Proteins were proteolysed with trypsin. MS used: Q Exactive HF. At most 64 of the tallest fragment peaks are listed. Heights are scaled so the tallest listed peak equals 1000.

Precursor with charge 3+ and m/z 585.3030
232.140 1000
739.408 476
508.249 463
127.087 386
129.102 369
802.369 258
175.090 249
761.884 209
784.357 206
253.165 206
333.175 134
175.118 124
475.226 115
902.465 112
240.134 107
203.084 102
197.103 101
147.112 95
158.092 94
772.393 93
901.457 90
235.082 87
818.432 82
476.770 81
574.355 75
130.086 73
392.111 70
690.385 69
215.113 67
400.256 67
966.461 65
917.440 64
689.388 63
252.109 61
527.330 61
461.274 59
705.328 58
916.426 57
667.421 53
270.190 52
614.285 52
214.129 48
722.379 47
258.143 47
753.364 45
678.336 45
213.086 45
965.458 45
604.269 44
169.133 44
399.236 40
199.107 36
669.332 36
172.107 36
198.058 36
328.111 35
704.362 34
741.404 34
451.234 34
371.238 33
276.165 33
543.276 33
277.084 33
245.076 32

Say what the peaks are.
175.118,y(1)
232.140,y(2)
475.226,y(5)
604.269,y(6)
802.369,y(8)
508.249,y(10)++
614.285,y(12)++
678.336,y(13)++
270.190,b(2)
399.236,b(3)
527.330,b(4)
739.408,b(6)
476.770,b(8)++
761.884,b(14)++
158.092,y(1)-NH3
214.129,y(2)-H2O
215.113,y(2)-NH3
784.357,y(8)-H2O
669.332,y(13)-H2O++
253.165,b(2)-NH3
127.087,b(2)-NH3++
722.379,b(6)-NH3
753.364,b(14)-NH3++
371.238,a(3)
199.107,int PT
213.086,int PD
240.134,int EK-H2O
258.143,int EK

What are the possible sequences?
1) LREKPDGRPTEGADGR | 0.99

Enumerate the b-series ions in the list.
b2, b3, b4, b6, b8 and b14.